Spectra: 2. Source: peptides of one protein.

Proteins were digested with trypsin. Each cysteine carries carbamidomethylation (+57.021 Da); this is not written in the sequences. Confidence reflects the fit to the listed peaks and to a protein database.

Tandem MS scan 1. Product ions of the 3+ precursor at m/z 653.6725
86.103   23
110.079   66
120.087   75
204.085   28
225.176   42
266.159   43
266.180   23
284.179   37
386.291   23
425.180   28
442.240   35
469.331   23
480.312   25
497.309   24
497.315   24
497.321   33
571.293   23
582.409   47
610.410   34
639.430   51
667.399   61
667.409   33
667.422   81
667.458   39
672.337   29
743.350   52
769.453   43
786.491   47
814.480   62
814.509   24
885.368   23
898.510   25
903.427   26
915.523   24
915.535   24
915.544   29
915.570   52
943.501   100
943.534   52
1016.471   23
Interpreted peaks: 266.159 y2-H2O; 284.179 y2; 425.180 EGTH internal; 442.240 y4; 469.331 a4; 480.312 b4-NH3; 497.321 b4; 571.293 y5; 582.409 a5; 610.410 b5; 639.430 a6; 667.422 b6; 672.337 y6; 743.350 y7; 786.491 a7; 814.480 b7; 885.368 y8-H2O; 903.427 y8; 915.544 a8; 943.534 b8; 1016.471 y9
Peptide candidates: {"RLVQLGFELCATEGTHK": 0.99}

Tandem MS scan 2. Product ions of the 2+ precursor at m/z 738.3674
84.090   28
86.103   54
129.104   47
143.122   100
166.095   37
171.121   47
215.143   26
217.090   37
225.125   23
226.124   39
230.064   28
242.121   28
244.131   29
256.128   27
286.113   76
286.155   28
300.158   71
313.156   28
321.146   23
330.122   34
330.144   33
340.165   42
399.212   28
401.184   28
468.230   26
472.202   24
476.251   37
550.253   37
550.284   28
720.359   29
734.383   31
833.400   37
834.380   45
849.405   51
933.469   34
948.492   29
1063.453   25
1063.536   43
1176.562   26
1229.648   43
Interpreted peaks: 129.104 y1-H2O; 143.122 a2; 300.158 b3; 330.122 DVD internal; 550.253 y4; 734.383 y6; 849.405 y7; 948.492 y8; 1063.536 y9; 1176.562 y10
Peptide candidates: {"AVELDVDAICDKK": 0.99}

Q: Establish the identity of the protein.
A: Carbamoyl phosphate synthase large chain (carB, O25577, Helicobacter pylori).

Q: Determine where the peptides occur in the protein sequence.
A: AVELDVDAICDKK (761-773), RLVQLGFELCATEGTHK (978-994).

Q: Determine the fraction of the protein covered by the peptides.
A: The peptides cover 30 of the 1085 residues, i.e. 3%.